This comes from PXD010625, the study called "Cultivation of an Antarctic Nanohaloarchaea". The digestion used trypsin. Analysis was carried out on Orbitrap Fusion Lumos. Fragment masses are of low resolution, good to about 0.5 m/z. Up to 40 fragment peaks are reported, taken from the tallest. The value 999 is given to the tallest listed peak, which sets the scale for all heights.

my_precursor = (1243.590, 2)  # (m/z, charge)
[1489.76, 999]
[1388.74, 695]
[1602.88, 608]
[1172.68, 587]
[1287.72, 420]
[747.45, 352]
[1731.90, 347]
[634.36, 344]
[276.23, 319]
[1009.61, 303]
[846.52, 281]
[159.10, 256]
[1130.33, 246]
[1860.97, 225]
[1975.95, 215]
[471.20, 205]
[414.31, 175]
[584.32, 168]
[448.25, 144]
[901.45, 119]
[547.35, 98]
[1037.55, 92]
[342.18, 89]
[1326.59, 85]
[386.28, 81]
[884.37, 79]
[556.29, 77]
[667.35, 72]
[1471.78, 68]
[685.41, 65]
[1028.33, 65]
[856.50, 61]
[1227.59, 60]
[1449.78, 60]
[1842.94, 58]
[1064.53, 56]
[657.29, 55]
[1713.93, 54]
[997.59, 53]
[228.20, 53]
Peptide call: AGVWPDEELTTDYYVLSVGDTR
Certainty: almost certain, 99%
Modifications: none; Molecular formula: C111H164N26O39; Calculated monoisotopic mass: 2485.1649 Da; Bonds covered: 17 of 21
Fragment annotation:
1489.76	y13
1388.74	y12
1602.88	y14
1172.68	y10
1287.72	y11
747.45	y7
1731.90	y15
634.36	y6
276.23	y2
1009.61	y9
846.52	y8
159.10	W immonium
1130.33	y19++
1860.97	y16
1975.95	y17
414.31	b4
448.25	y4
547.35	y5
386.28	a4
884.37	b8
1471.78	y13-H2O
1028.33	y18-H2O++
856.50	a8
1449.78	a13
1842.94	y16-H2O
1713.93	y15-H2O
997.59	b9
228.20	b3